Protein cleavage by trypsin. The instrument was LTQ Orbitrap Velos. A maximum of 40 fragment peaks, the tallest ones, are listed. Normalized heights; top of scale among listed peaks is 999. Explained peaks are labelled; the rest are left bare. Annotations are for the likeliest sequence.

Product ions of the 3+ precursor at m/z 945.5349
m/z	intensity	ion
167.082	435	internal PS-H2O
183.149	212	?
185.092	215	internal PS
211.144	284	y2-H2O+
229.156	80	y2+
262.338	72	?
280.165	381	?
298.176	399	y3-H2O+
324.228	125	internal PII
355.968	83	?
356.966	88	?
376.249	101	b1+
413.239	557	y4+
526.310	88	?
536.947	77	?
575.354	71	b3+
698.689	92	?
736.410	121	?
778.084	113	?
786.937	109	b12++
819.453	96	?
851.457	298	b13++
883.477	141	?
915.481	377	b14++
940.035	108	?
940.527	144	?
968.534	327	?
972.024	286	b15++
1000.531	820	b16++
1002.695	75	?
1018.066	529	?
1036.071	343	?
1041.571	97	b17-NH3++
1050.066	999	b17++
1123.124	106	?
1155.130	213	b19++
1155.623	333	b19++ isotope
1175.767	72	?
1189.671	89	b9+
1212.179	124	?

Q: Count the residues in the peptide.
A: 24 amino acid residues.

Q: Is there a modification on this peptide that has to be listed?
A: Yes, it is modified: an iTRAQ 8-plex tag on the N-terminus, oxidation on M4 and oxidation on M10.

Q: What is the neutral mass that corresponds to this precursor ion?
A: 2833.583 Da, obtained as 3 × (m/z − 1.00728).

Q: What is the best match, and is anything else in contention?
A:
1) (itraq8)-AAQM(ox)GILALM(ox)VHEQLGVPIIPSLP: very high, 99%

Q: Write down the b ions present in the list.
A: b1, b3, b9, b12, b13, b14, b15, b16, b17 and b19.

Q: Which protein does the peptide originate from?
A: Uncharacterized protein (PTTT1_LOCUS15334, A0A8J9T9Z0), residues 134 to 157.